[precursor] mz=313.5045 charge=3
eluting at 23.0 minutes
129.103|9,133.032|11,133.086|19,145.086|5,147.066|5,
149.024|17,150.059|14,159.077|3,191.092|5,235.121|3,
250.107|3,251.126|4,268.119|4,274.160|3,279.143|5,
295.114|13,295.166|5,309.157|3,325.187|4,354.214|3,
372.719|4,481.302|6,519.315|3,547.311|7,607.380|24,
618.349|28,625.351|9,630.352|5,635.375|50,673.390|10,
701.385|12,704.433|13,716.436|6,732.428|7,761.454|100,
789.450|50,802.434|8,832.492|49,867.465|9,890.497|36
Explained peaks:
150.059	y1 +M
867.465	y8
481.302	b4
635.375	b6 +PG
732.428	b7 +P
789.450	b8 +G
618.349	b6-NH3
607.380	a6
704.433	a7
761.454	a8
309.157	int(PGPG)
Possible peptides:
#1 APRRPGPGM 99%
Mods: none; Elemental formula: C39H67N15O10S; Precursor error: +0.1 ppm; Explained intensity: 53%; Protein's organism: Homo sapiens; Observed mass: 937.492 Da; Order not fixed by the main ion series: P2-R4, P5-G6

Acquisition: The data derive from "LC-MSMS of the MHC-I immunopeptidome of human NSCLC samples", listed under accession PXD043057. organism=Homo sapiens. Conditions of this sample: material: lung tumor tissue; clinical group: non-small cell lung carcinoma; extract: MHC class I immunoprecipitation (W6/32), eluted peptides. The experiment did not involve protease digestion of the sample. The peptides were measured on orbitrap.